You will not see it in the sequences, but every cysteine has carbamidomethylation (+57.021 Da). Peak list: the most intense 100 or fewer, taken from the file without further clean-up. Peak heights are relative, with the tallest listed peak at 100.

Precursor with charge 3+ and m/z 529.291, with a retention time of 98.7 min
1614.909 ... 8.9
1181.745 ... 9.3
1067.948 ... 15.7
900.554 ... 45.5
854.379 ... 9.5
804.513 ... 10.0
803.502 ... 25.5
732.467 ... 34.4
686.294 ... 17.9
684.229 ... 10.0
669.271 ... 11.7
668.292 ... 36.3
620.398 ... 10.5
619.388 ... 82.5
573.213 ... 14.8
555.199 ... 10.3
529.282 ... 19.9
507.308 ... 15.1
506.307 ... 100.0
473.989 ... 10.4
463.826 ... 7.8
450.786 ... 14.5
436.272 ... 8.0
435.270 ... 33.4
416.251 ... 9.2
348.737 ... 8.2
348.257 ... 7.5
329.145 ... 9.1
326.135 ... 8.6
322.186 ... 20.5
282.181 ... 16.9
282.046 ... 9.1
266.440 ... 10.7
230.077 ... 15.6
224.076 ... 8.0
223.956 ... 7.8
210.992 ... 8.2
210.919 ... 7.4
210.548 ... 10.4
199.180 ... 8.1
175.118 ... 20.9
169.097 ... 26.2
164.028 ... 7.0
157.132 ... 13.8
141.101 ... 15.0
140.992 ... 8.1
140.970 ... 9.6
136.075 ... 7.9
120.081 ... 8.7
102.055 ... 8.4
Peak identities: a1 at 102.055; immonium F at 120.081; int PA-CO at 141.101; int PA at 169.097; y1 at 175.118; int DN at 230.077; int LPA at 282.181; y2 at 322.186; b3-H2O at 326.135; int VDN at 329.145; y3 at 435.270; y3 isotope at 436.272; y8++ at 450.786; y4 at 506.307; y4 isotope at 507.308; b5-H2O at 555.199; b5 at 573.213; y5 at 619.388; b6-H2O at 668.292; b6-NH3 at 669.271; b6 at 686.294; y6 at 732.467; y7 at 803.502; b8 at 854.379; y8 at 900.554
Suggested sequence: EDVDNLPAILAIFR
Posterior probability: 99%
Modified residues: none
Chemical formula: C72H116N18O22
Calculated monoisotopic mass: 1584.8512 Da
Bond coverage: 9 of 13
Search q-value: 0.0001
Residues whose order the peaks leave open: E1-N5

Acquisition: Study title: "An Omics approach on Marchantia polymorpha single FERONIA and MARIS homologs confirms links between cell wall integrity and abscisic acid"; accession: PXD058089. Species: Marchantia polymorpha. Conditions of this sample: run type: fraction series; material: thallus with rhizoids; pooled conditions: Tak-1, Tak-2, Mpfer-1, Mpmri-1; extract: strong cation exchange fractionation; fraction: SCX fraction 7. Peptides were generated by digestion with trypsin. The mass spectrometer used was Q Exactive Plus, with HCD as the fragmentation method.